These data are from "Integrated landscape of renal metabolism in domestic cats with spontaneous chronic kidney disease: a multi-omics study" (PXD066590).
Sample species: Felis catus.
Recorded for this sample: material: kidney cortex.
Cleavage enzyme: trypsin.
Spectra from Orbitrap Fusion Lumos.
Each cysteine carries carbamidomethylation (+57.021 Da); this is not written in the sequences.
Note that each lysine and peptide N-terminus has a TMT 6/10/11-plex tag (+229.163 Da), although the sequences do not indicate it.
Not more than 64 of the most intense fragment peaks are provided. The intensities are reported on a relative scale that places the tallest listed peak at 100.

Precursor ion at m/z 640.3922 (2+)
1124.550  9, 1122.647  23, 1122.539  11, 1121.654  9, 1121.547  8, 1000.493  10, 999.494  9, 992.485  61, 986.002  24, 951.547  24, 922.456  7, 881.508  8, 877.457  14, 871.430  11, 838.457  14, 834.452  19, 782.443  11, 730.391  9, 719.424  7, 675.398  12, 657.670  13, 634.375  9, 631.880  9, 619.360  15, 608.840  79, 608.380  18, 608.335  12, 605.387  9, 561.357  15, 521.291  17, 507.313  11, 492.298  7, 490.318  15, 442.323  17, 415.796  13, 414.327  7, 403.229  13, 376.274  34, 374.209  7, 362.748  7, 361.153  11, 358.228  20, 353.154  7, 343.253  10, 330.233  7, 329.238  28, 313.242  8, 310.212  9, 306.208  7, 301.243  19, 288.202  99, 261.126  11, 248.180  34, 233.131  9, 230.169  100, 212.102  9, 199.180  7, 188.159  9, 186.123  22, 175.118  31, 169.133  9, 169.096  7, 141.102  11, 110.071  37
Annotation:
y1 +K: 376.274
y2 +N: 490.318
y3 +A: 561.357
y4 +N: 675.398
y5 +Y: 838.457
y6 +L: 951.547
b1 +V: 329.238
b2 +L: 442.323
b3 +Y: 605.387
b4 +N: 719.424
a1: 301.243
a2: 414.327
prec-NH3++: 631.880
intact tag: 230.169
ID: VLYNANK - 0.99
Formula: C53[13C]8H100N12[15N]2O15 | Monoisotopic mass: 1278.7702 Da | Mass error: -0.2 ppm | Matched intensity: 27% | Source protein: Protein PALS1 (PALS1, A0ABI8AA53) | Protein's organism: Felis catus | Neutral mass: 1278.770 Da | Stretches of unproven order: none